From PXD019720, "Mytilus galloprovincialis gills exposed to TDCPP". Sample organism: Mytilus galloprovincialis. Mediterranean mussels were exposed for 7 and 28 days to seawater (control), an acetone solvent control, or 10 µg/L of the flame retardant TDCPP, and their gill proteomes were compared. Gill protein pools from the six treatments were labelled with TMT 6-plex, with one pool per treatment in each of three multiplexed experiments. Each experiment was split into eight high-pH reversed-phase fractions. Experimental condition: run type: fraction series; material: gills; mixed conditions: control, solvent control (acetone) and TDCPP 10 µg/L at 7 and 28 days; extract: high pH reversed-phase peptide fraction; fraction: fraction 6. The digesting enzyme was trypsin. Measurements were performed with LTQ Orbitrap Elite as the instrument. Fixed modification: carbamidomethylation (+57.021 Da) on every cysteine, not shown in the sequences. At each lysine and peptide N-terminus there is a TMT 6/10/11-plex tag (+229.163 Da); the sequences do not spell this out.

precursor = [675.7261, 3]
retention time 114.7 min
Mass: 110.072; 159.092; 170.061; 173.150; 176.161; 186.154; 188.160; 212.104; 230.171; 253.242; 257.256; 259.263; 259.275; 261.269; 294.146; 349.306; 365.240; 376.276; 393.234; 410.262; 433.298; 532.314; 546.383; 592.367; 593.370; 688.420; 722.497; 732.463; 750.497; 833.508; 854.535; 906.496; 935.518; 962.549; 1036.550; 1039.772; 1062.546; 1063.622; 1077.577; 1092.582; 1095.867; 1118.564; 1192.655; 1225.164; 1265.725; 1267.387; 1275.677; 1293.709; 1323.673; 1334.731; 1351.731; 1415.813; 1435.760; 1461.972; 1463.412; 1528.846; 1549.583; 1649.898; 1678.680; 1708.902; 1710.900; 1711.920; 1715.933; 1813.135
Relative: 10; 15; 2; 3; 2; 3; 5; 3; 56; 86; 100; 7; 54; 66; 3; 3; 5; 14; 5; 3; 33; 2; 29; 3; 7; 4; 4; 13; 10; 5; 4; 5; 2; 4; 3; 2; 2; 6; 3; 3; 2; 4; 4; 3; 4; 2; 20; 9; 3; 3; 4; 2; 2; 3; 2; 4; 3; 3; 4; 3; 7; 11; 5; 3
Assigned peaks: 376.276 (y1) | 433.298 (y2) | 546.383 (y3) | 732.463 (y4) | 833.508 (y5) | 962.549 (y6) | 1077.577 (y7) | 1275.677 (y9) | 393.234 (b1) | 750.497 (b2) | 1063.622 (b5) | 532.314 (b5^2) | 1192.655 (b6) | 1293.709 (b7) | 1649.898 (b10) | 365.240 (a1) | 722.497 (a2) | 159.092 (immonium W) | 230.171 (cleaved tag)
Assignment: YKPTDETWIGK [99%]
Formula: C86[13C]12H152N17[15N]3O25
Theoretical neutral mass: 2024.1551 Da
Mass error: +0.7 ppm
Intensity explained: 34%
Bonds covered: 9 of 10
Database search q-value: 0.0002
From protein: Uncharacterized protein (MGAL_10B015146, A0A8B6CXK0)
Measured neutral mass: 2024.156 Da
Residues whose order the peaks leave open: P3-T4